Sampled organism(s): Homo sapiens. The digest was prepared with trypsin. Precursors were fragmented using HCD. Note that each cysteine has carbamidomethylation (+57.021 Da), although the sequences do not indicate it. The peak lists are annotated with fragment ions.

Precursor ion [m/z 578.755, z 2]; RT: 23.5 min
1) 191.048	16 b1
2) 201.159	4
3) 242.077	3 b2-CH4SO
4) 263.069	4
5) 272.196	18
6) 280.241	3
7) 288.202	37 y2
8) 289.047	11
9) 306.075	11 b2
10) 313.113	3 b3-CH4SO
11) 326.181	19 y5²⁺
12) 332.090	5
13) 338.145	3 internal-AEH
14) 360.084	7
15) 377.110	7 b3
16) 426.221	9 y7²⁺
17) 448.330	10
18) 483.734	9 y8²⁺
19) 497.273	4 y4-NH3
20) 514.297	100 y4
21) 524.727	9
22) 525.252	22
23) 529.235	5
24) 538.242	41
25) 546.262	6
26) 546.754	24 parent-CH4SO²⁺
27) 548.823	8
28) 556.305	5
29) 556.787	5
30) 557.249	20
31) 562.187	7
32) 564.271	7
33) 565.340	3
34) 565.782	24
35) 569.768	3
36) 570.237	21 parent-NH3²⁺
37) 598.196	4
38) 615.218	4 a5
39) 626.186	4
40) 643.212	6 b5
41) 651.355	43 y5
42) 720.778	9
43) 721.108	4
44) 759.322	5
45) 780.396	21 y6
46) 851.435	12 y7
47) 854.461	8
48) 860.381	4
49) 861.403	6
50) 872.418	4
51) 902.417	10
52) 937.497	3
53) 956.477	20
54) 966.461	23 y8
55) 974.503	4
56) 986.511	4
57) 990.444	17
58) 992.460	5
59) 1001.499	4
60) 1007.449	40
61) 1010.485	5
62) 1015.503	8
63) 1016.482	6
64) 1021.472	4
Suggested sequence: [+43.0058]-M[+15.9949]DAEHPELR (99%)
Backbone bonds with an ion: 6 of 8
Species: Homo sapiens